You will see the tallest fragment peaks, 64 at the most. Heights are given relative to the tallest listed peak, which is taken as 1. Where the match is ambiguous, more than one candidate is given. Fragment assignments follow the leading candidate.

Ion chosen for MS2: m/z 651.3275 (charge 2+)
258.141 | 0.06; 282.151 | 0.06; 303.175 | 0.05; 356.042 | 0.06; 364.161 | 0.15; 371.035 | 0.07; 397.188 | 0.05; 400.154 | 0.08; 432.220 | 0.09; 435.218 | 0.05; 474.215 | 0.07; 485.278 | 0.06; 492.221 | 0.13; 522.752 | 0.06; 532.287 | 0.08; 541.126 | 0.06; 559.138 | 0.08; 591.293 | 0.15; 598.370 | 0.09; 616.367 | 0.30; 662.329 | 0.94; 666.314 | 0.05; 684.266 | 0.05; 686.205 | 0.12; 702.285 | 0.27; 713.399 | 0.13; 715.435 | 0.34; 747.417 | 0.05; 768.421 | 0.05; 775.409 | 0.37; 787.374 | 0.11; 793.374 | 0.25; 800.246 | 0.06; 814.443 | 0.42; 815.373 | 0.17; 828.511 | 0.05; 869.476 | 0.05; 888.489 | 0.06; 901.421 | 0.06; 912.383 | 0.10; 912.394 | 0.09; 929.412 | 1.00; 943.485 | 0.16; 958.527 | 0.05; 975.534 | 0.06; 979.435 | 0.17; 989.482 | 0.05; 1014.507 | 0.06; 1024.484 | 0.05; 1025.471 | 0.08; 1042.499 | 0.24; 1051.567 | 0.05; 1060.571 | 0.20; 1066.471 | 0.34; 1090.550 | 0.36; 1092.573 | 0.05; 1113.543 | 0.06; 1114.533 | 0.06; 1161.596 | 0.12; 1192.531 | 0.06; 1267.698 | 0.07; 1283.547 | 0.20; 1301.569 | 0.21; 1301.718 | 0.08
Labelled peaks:
929.412: b8
702.285: b6
1042.499: b9
815.373: b7
787.374: a7
912.383: b8-NH3
1025.471: b9-NH3
1113.543: b10
901.421: a8
1014.507: a9
684.266: b6-H2O
1024.484: b9-H2O
Best candidate: FDHTNSLNIAGL [very high, 99%]
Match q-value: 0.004 | Source protein: Apolipoprotein B-100 (APOB, P04114) | Position in protein: 1751-1762 | Taxon: Homo sapiens | Cleavage: one end was not made by the enzyme | Order not shown by the fragments: F1-S6, G11-L12

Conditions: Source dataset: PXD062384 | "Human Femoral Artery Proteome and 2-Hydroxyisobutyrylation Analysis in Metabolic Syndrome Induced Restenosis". The sample was prepared from Homo sapiens. The protein sample was treated with trypsin for digestion. Analysis was carried out on timsTOF Pro. Fragments with a clear isotope pattern were recalculated as singly charged ions.